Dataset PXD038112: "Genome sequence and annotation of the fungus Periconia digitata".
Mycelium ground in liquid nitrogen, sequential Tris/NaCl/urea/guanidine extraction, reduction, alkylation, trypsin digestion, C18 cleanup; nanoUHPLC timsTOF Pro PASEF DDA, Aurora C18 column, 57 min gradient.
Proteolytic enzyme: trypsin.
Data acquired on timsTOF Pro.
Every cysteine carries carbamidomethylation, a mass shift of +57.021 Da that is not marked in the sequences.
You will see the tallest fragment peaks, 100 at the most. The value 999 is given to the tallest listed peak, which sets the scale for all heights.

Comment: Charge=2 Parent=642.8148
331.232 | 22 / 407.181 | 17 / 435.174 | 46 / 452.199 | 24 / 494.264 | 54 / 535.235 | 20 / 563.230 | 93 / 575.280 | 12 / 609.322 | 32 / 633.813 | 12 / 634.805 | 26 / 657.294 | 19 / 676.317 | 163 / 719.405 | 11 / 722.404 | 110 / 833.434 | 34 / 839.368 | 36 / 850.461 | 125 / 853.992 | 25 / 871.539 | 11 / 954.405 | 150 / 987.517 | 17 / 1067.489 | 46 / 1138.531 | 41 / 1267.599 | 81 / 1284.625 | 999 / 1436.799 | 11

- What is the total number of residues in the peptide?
  Number of residues: 10.

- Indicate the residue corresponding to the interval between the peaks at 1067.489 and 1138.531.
  The gap amounts to 71.042; the matching residue is alanine (A) at residue mass 71.037.

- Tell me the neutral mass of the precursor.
  Neutral mass: 1283.615 Da; formula: (m/z − 1.00728) × 2.

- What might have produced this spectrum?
  [-17.0265]-QWHQLYDIAK
Match confidence: very strong, 99%

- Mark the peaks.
  y3 at 331.232, a3 at 407.181, b3 at 435.174, int(WHQ) at 452.199, y8^2+ at 494.264, a4 at 535.235, b4 at 563.230, y5 at 609.322, parent-H2O^2+ at 633.813, b5 at 676.317, y6 at 722.404, y7-NH3 at 833.434, y7 at 850.461, b7 at 954.405, y8 at 987.517, b8 at 1067.489, b9 at 1138.531, parent at 1284.625

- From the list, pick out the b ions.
  b3, b4, b5, b7, b8 and b9.

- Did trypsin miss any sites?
  It has none.